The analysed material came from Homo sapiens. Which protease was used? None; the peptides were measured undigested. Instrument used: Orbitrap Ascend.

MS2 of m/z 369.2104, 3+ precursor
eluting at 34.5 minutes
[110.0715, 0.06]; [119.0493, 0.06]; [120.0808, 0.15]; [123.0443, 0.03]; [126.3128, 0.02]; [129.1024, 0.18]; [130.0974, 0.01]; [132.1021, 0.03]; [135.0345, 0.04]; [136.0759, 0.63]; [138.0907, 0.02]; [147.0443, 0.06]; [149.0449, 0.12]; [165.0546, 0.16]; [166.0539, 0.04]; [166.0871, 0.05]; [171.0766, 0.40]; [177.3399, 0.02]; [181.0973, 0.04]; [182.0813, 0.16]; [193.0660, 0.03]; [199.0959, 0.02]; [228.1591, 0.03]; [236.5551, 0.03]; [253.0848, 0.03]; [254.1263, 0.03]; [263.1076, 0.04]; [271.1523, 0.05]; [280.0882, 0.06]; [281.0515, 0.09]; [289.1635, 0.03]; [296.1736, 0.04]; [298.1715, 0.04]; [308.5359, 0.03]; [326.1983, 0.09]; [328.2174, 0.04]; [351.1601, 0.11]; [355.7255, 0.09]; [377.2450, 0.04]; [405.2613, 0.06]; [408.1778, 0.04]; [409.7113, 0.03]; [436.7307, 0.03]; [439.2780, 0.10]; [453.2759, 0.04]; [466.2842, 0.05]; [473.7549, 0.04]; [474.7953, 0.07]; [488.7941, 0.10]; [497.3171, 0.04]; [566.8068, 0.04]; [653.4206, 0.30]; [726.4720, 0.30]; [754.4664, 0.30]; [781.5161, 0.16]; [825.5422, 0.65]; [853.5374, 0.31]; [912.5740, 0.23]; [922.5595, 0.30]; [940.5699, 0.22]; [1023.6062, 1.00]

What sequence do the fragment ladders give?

Precursor (3+) at m/z 369.2104: neutral mass 1104.609 Da.

b series from the N-terminal end, starting value H+ (1.007):
b2 271.1523: +270.1450 = tentatively N + R, order unknown
b4 497.3171: +226.1648 = tentatively L/I + L/I
b5 653.4206: +156.1035 = R
b6 754.4664: +101.0458 = T
b7 853.5374: +99.0710 = V
b8 940.5699: +87.0325 = S
From the last b ion to the whole peptide (MH+ - H2O): 147.04 = M(+15.99)

Reading, N- to C-terminus: [270.1450][226.1648]RTVSM(+15.99) (unresolved stretches are given as masses).

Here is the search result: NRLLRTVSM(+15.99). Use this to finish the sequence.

270.1450: NR, 270.144 by calculation
226.1648: LL, 226.168 by calculation
The whole peptide comes to 1104.607 Da, against 1104.609 measured.

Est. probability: 0.99
What each peak is:
166.0539 y1
253.0848 y2
271.1523 b2
497.3171 b4
653.4206 b5
754.4664 b6
853.5374 b7
940.5699 b8
254.1263 b2-NH3
922.5595 b8-H2O
726.4720 a6
825.5422 a7
912.5740 a8